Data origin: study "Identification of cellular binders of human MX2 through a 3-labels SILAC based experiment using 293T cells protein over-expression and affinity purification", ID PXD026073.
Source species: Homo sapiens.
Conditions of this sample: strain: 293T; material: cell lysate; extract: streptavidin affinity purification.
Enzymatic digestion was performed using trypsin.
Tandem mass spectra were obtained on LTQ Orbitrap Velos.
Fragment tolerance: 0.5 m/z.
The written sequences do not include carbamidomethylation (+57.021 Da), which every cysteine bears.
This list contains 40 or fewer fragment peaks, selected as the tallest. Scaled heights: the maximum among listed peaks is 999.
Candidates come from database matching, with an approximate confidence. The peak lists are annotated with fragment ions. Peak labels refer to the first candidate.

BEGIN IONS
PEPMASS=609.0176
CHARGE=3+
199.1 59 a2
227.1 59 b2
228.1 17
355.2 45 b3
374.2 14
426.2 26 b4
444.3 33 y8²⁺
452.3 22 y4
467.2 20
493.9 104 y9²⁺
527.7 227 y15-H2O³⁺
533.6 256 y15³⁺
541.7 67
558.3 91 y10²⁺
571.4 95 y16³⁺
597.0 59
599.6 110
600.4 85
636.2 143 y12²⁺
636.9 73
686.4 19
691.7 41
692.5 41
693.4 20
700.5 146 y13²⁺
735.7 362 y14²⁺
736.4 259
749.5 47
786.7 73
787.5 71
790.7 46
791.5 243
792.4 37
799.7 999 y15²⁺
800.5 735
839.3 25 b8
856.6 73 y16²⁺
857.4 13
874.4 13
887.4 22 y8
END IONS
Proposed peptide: LLQAQGVEVPSK[Label:13C(6)15N(2)]DSLPK[Label:13C(6)15N(2)] (high, 99%)
Monoisotopic mass: 1824.0328 Da
Intensity explained: 57%
Cleavages seen: 9 of 16
Protein's organism: Homo sapiens
Observed mass: 1824.031 Da